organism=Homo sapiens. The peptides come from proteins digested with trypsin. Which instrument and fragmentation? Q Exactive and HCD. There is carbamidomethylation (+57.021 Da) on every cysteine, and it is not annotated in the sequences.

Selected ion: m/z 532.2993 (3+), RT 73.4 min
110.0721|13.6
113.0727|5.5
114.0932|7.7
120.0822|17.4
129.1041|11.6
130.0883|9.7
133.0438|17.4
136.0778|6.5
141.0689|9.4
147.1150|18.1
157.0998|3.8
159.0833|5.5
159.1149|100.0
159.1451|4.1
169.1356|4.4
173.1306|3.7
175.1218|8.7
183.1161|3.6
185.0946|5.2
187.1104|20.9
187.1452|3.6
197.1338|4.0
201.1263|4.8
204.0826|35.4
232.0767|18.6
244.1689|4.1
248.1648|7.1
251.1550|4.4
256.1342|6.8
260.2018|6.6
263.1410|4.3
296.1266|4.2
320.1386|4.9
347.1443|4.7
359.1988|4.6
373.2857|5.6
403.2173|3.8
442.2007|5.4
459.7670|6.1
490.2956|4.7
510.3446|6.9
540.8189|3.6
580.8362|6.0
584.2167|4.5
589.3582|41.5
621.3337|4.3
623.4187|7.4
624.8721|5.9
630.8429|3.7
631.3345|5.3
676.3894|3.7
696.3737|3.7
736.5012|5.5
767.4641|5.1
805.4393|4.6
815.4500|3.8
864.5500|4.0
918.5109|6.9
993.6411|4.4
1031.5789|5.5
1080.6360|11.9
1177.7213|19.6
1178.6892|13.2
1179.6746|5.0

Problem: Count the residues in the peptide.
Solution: The peptide is 14 residues long.

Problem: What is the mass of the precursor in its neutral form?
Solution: M = (m/z − 1.00728) × 3 = 1593.876 Da.

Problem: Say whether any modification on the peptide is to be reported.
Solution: No modifications to list.

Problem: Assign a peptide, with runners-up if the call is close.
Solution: SVCAPSEQLLHLIK
Estimated confidence: 99%

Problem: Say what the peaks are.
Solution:
147.1150	y(1)+
260.2018	y(2)+
373.2857	y(3)+
187.1452	y(3)++
510.3446	y(4)+
623.4187	y(5)+
736.5012	y(6)+
864.5500	y(7)+
1080.6360	y(9)+
540.8189	y(9)++
1177.7213	y(10)+
589.3582	y(10)++
624.8721	y(11)++
187.1104	b(2)+
347.1443	b(3)+
129.1041	y(1)-H2O+
130.0883	y(1)-NH3+
580.8362	y(10)-NH3++
696.3737	y(12)-NH3++
159.1149	a(2)+
157.0998	internal-PS-CO
185.0946	internal-PS
204.0826	internal-CA-CO
232.0767	internal-CA
110.0721	immonium H
133.0438	immonium C(cam)

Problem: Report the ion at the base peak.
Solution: The peak at m/z 159.1149 belongs to a(2)+, i.e. the first 2 residues (SV), charge 1+, minus CO.